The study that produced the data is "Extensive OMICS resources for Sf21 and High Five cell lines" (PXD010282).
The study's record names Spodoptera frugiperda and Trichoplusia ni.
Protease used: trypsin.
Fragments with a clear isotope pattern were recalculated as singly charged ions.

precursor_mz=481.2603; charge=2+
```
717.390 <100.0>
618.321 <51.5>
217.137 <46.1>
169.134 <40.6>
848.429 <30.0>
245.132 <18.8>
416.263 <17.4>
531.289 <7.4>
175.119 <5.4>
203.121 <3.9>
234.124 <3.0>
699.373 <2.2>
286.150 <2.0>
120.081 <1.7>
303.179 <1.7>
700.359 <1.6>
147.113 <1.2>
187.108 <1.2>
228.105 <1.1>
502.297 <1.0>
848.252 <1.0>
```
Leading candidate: LMVSDLQR
Match probability: 0.99
Modified residues: none | Molecular formula: C40H72N12O13S | Share of listed intensity explained: 84% | Bonds covered: 7 of 7 | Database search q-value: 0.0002 | Precursor neutral mass: 960.506 Da
Fragment annotation: 175.119 = y1+ | 187.108 = internal VS | 217.137 = a2+ | 245.132 = b2+ | 286.150 = y2-NH3+ | 303.179 = y2+ | 416.263 = y3+ | 531.289 = y4+ | 618.321 = y5+ | 699.373 = y6-H2O+ | 700.359 = y6-NH3+ | 717.390 = y6+ | 848.429 = y7+